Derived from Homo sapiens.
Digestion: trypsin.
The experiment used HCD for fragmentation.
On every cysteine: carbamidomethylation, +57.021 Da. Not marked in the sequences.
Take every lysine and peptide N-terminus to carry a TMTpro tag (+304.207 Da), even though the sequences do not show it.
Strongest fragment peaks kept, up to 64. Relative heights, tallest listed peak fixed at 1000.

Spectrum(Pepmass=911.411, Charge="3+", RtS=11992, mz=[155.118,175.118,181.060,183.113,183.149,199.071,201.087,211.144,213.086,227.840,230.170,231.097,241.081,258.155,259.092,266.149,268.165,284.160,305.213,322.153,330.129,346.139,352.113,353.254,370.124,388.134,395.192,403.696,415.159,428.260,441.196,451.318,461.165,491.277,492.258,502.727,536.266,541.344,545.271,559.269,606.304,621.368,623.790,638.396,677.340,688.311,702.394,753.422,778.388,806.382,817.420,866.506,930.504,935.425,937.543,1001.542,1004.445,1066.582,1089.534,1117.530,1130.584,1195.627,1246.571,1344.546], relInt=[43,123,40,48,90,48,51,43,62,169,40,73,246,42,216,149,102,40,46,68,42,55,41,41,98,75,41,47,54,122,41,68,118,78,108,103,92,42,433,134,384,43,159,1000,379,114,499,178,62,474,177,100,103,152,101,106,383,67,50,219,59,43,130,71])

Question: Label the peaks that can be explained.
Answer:
mz,ion
175.118,y1
183.149,internal PL-CO
201.087,internal AE
211.144,internal PL
213.086,internal DP
231.097,internal EE-CO
241.081,internal EE-H2O
258.155,y2-CH4SO
259.092,internal EE
268.165,internal PLG
305.213,cleaved tag
322.153,y2
330.129,internal AEE
370.124,internal EEE-H2O
388.134,internal EEE
428.260,y4-CH4SO
491.277,b2
492.258,y4
541.344,y5-CH4SO
606.304,b3
638.396,y6-CH4SO
677.340,b4
702.394,y6
753.422,y7-CH4SO
778.388,a5
806.382,b5
817.420,y7
866.506,y8-CH4SO
930.504,y8
935.425,b6
937.543,y9-CH4SO
1001.542,y9
1004.445,b7-H3PO4
1066.582,y10-CH4SO
1117.530,b8-H3PO4
1130.584,y10
1195.627,y11-CH4SO
1246.571,b9-H3PO4
1344.546,b9

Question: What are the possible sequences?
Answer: GEDAEES[+79.9663]LEEEEALDPLGIM[+15.9949]R 0.99

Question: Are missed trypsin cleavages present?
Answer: There are none.